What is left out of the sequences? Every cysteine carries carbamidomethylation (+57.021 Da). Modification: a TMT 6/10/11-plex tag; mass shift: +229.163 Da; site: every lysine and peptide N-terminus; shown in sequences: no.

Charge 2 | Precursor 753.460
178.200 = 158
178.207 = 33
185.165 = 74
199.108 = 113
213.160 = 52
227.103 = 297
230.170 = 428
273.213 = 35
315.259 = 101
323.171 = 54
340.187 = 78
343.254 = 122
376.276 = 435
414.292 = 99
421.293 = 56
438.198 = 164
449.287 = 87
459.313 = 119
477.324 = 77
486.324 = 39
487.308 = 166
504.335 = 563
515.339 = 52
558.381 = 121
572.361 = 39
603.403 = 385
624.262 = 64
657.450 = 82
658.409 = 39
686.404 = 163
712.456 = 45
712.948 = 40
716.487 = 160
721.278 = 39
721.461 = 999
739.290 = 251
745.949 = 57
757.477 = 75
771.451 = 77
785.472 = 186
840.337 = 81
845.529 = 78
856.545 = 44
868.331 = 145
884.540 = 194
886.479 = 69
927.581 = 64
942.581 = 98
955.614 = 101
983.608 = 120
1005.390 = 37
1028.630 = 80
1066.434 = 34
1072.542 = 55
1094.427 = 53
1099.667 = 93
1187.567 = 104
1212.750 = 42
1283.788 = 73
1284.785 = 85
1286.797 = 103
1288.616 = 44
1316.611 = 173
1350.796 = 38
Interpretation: LATGNVVVM[Oxidation]K
Posterior probability: 0.99
Mods: oxidation on M9
Cleavages seen: 9 of 9
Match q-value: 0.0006
Source protein: Aldehyde dehydrogenase, mitochondrial (Aldh2, P47738)
Position in protein: 202-211
Species: Mus musculus
Measured neutral mass: 1504.905 Da
Termini: one end was not made by the enzyme
Order taken from the database: none
Peak annotations: 230.170 -> whole tag | 315.259 -> a1 | 343.254 -> b1 | 376.276 -> y1 | 414.292 -> b2 | 459.313 -> y2-CH4SO | 515.339 -> b3 | 558.381 -> y3-CH4SO | 572.361 -> b4 | 657.450 -> y4-CH4SO | 658.409 -> a5 | 686.404 -> b5 | 721.461 -> prec-CH4SO 2+ | 757.477 -> a6 | 785.472 -> b6 | 856.545 -> a7 | 884.540 -> b7 | 927.581 -> y7-CH4SO | 955.614 -> a8 | 983.608 -> b8 | 1028.630 -> y8-CH4SO | 1099.667 -> y9-CH4SO

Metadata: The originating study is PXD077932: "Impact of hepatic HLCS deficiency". Species: Mus musculus. Sample conditions: run type: fraction series; material: liver; genotype: Hlcs floxed; time: 24 h fasted; tmt mix: eGFP-injected control and iCre-injected Hlcs liver knockout; fraction: 11. Enzymatic digestion was performed using trypsin. Acquisition details: instrument Orbitrap Fusion Lumos, fragmentation HCD.